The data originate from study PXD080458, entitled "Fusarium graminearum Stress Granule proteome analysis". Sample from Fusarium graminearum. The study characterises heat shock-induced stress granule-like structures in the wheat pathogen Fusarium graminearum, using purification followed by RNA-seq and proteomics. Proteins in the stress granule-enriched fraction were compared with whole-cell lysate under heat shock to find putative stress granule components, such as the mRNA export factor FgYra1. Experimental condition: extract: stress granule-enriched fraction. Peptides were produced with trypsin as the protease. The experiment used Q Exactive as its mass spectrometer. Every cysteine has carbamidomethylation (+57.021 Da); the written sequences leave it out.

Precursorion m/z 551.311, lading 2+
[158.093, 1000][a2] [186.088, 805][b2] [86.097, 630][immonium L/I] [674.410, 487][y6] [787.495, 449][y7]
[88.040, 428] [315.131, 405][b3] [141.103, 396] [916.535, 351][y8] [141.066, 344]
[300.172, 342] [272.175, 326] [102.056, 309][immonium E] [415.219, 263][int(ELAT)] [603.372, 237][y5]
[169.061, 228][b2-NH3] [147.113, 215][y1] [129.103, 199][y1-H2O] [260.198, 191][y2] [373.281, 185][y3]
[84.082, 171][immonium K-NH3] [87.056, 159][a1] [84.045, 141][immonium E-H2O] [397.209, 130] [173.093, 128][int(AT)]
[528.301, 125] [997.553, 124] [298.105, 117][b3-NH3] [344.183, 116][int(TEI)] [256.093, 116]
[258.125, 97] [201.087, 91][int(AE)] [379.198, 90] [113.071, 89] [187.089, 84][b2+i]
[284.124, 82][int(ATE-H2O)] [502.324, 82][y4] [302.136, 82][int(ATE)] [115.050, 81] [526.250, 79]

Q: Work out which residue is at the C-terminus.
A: K (lysine).

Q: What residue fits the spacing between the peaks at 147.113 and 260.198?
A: The observed gap, 113.085, agrees with the residue mass of leucine or isoleucine (L/I), 113.084.

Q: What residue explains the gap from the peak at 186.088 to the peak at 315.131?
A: The step is 129.043; glutamate (E) has residue mass 129.043 and matches it.

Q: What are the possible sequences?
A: NAELATEILK (confident)

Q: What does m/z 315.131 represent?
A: That's b3 at m/z 315.131, in other words the first 3 residues (NAE), charge 1+.

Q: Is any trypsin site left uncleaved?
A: No missed cleavages.

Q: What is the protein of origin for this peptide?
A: Beta-lactamase-related domain-containing protein (FUG_LOCUS477701, A0A4E9EIL5, Gibberella zeae), residues 386 to 395 (shared; other genes: 1).